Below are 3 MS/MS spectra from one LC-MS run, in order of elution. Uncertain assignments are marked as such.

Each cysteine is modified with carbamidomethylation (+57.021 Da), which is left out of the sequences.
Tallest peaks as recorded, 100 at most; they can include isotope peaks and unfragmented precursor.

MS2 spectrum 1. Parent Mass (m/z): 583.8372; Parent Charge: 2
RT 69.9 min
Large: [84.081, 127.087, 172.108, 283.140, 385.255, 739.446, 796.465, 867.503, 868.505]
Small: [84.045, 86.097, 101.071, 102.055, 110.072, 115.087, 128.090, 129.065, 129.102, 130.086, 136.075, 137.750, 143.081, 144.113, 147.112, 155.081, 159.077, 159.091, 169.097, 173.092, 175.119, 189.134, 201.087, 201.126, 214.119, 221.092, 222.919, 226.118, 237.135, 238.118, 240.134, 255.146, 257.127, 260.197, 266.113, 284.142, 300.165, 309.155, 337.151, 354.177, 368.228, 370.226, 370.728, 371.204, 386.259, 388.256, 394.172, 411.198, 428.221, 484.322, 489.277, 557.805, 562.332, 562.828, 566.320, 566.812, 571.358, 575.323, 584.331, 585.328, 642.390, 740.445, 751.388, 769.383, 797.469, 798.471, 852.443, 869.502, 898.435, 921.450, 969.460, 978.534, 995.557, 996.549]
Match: [+43.0058]-KQAGPASVPLR
How sure: very high, 99%
Modified residues: carbamylation on the N-terminus | Measured neutral mass: 1165.660 Da | Order not shown by the fragments: P9-L10
Identified fragments:
m/z 84.045: immonium Q-NH3
m/z 84.081: immonium K-NH3
m/z 86.097: immonium L/I
m/z 101.071: immonium Q
m/z 127.087: int. GP-CO
m/z 128.090: int. GP-CO iso1
m/z 129.065: int. AG
m/z 144.113: a(1)
m/z 155.081: int. GP
m/z 159.077: int. AS
m/z 169.097: int. PA
m/z 172.108: b(1)
m/z 175.119: y(1)
m/z 226.118: int. AGP
m/z 283.140: b(2)-NH3
m/z 284.142: b(2)-NH3 iso1
m/z 300.165: b(2)
m/z 354.177: b(3)-NH3
m/z 368.228: y(3)-NH3
m/z 370.226: y(7)²⁺
m/z 370.728: y(7)²⁺ iso1
m/z 371.204: b(3)
m/z 385.255: y(3)
m/z 386.259: y(3) iso1
m/z 411.198: b(4)-NH3
m/z 428.221: b(4)
m/z 484.322: y(4)
m/z 489.277: y(10)-H2O²⁺
m/z 571.358: y(5)
m/z 575.323: prec-NH3²⁺
m/z 642.390: y(6)
m/z 739.446: y(7)
m/z 740.445: y(7) iso1
m/z 796.465: y(8)
m/z 797.469: y(8) iso1
m/z 798.471: y(8) iso2
m/z 867.503: y(9)
m/z 868.505: y(9) iso1
m/z 869.502: y(9) iso2
m/z 978.534: y(10)-NH3
m/z 995.557: y(10)

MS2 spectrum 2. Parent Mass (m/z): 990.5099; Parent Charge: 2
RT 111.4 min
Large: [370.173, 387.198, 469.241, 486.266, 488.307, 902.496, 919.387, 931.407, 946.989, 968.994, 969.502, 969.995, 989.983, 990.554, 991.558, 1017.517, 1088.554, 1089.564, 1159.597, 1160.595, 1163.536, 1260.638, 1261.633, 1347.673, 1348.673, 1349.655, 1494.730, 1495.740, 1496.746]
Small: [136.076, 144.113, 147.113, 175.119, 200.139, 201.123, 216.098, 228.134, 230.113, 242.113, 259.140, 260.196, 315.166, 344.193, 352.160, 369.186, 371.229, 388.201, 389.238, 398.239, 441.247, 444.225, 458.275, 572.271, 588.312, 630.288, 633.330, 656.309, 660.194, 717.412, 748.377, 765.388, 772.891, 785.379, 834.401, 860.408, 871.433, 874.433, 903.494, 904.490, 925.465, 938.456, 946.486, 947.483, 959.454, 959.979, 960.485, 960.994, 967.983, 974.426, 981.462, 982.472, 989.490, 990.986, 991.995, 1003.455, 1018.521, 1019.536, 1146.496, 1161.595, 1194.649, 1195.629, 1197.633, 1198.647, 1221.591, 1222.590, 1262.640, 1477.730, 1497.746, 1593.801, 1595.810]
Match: [+43.0058]-KSQVFSTAADGQTQVEIK
How sure: moderate, 80%
Lower-ranked matches: K[+43.0058]SQVFSTAADGQTQVEIK (very low, 15%)
The fragments leave the site open.
Measured neutral mass: 1979.005 Da
Identified fragments under the best match:
m/z 144.113: a(1)
m/z 147.113: y(1)
m/z 200.139: int. QV-CO
m/z 216.098: int. SQ
m/z 228.134: int. QV
m/z 230.113: int. QT
m/z 242.113: b(2)-NH3
m/z 259.140: b(2)
m/z 260.196: y(2)
m/z 315.166: int. SQV
m/z 369.186: b(3)-H2O
m/z 370.173: b(3)-NH3
m/z 371.229: y(3)-H2O
m/z 387.198: b(3)
m/z 388.201: b(3) iso1
m/z 389.238: y(3)
m/z 458.275: a(4)
m/z 469.241: b(4)-NH3
m/z 486.266: b(4)
m/z 488.307: y(4)
m/z 633.330: b(5)
m/z 717.412: y(6)
m/z 874.433: b(8)-H2O
m/z 902.496: y(8)
m/z 903.494: y(8) iso1
m/z 904.490: y(8) iso2
m/z 1017.517: y(9)
m/z 1018.521: y(9) iso1
m/z 1088.554: y(10)
m/z 1089.564: y(10) iso1
m/z 1159.597: y(11)
m/z 1160.595: y(11) iso1
m/z 1161.595: y(11) iso2
m/z 1260.638: y(12)
m/z 1261.633: y(12) iso1
m/z 1262.640: y(12) iso2
m/z 1347.673: y(13)
m/z 1348.673: y(13) iso1
m/z 1494.730: y(14)
m/z 1495.740: y(14) iso1
m/z 1496.746: y(14) iso2
m/z 1497.746: y(14) iso3
m/z 1593.801: y(15)

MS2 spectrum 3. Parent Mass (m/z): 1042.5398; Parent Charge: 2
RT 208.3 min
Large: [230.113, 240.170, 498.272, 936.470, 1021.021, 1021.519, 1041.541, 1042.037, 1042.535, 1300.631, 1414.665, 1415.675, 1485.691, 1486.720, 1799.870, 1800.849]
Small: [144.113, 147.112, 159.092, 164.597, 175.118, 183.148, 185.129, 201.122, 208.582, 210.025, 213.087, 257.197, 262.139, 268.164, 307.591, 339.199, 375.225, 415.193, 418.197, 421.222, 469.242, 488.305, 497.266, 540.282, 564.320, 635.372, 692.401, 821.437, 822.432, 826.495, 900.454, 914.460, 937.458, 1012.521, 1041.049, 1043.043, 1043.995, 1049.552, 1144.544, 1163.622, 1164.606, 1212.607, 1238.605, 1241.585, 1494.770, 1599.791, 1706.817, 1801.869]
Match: [+43.0058]-KLGGSLADSYLDEGFLLDK
How sure: high, 90%
Modified residues: carbamylation on the N-terminus | Measured neutral mass: 2083.065 Da | Order not shown by the fragments: K1-L2, G3-L6, D8-S9
Identified fragments:
m/z 144.113: a(1)
m/z 147.112: y(1)
m/z 185.129: int. LA
m/z 201.122: int. SL
m/z 257.197: a(2)
m/z 262.139: y(2)
m/z 268.164: b(2)-NH3
m/z 375.225: y(3)
m/z 469.242: b(5)-NH3
m/z 488.305: y(4)
m/z 635.372: y(5)
m/z 692.401: y(6)
m/z 821.437: y(7)
m/z 900.454: y(17)²⁺
m/z 936.470: y(8)
m/z 1042.535: prec²⁺
m/z 1043.043: prec²⁺ iso1
m/z 1049.552: y(9)
m/z 1212.607: y(10)
m/z 1414.665: y(12)
m/z 1415.675: y(12) iso1
m/z 1485.691: y(13)
m/z 1799.870: y(17)

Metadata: The biological source of the sample is Homo sapiens. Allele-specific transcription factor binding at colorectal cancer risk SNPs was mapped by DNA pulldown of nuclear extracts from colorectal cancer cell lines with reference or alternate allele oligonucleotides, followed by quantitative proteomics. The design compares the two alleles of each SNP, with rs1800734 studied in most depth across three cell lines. The protein sample was treated with trypsin for digestion. MS/MS fragmentation: HCD.